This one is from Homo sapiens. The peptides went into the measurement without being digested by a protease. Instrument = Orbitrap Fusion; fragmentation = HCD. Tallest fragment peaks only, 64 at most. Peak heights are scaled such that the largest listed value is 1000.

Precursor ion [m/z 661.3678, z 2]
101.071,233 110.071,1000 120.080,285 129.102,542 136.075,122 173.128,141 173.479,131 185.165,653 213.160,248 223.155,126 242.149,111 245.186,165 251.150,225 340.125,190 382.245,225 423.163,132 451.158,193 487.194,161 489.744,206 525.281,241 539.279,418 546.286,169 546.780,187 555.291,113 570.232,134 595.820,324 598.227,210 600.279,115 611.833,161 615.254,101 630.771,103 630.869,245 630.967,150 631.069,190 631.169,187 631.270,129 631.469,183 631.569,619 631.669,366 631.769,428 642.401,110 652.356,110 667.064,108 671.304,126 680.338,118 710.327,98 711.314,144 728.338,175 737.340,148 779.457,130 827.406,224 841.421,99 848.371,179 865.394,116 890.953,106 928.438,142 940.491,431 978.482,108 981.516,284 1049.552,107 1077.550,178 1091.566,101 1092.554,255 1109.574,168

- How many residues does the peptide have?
  It contains 11 residues.

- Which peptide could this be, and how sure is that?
  VLQSDHFLHLL
Confidence: near certain

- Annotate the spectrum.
  imm(H) (110.071); a2 (185.165); b8 (940.491); b9²⁺ (539.279); b10²⁺ (595.820); imm(F) (120.080); y8 (981.516); y9-NH3 (1092.554); b2 (213.160); imm(Q) (101.071); y3 (382.245); int LH (251.150); b7 (827.406); int SDH (340.125); y9-NH3²⁺ (546.780); b9 (1077.550); y9-H2O²⁺ (546.286); y9 (1109.574); y2 (245.186); y10²⁺ (611.833); int SDHF (487.194); y6 (779.457); int LH-CO (223.155); b6 (680.338); y9²⁺ (555.291); int LQ (242.149); y5 (642.401); prec-H2O²⁺ (652.356); a9 (1049.552); y9-H2O (1091.566)

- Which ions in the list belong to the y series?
  y2, y3, y5, y6, y8, y9 and y10.

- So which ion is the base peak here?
  m/z 110.071 represents imm(H), namely the immonium ion of histidine.

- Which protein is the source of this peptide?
  IQ calmodulin-binding motif-containing protein 1 (IQCB1, Q15051), residues 163 to 173.

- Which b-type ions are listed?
  b2, b6, b7, b8, b9 and b10.